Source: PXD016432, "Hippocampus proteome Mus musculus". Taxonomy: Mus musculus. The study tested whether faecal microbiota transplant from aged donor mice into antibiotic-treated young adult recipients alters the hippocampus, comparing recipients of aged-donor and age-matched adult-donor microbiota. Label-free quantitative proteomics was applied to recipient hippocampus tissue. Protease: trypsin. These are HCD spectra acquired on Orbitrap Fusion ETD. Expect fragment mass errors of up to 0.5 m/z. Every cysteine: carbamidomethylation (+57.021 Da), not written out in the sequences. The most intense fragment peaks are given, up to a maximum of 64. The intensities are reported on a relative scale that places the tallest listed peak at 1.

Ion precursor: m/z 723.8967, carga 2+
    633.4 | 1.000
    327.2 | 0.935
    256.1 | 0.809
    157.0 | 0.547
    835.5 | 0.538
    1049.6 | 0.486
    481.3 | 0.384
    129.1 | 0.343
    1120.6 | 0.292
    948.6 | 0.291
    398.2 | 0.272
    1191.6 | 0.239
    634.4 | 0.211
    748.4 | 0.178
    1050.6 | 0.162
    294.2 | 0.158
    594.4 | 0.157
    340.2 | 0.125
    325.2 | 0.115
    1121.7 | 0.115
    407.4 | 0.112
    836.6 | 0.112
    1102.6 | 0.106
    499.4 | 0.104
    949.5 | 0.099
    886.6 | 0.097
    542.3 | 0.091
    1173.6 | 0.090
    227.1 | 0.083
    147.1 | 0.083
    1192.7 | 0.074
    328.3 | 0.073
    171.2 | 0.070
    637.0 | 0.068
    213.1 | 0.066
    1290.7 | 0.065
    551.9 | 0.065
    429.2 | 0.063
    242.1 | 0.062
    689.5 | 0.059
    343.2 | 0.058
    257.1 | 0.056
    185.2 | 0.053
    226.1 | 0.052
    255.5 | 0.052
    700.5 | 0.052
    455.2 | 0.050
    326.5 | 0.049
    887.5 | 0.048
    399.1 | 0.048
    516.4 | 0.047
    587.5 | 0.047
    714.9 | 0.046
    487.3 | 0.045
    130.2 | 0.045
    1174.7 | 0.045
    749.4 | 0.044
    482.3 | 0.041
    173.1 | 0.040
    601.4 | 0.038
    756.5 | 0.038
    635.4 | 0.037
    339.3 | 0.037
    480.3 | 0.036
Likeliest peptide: (carb)-IVAATLSDPELFK (prob. 0.90)
Modified residues: carbamylation on the N-terminus; Mass error: +1.6 ppm; Explained intensity: 81%; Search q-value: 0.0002; Measured neutral mass: 1445.779 Da
Assigned peaks: y1+ at 147.1, y2+ at 294.2, y3+ at 407.4, y5+ at 633.4, y6+ at 748.4, y7+ at 835.5, y8+ at 948.6, y9+ at 1049.6, y10+ at 1120.6, y11+ at 1191.6, y12+ at 1290.7, b1+ at 157.0, b2+ at 256.1, b3+ at 327.2, b4+ at 398.2, b5+ at 499.4, y10-H2O+ at 1102.6, y10-H2O++ at 551.9, y11-H2O+ at 1173.6, b5-H2O+ at 481.3, b6-H2O+ at 594.4, a1+ at 129.1, precursor-H2O++ at 714.9, b4+ iso1 at 399.1, y5+ iso1 at 634.4, y6+ iso1 at 749.4, y7+ iso1 at 836.6, y8+ iso1 at 949.5, y9+ iso1 at 1050.6, y10+ iso1 at 1121.7, y11+ iso1 at 1192.7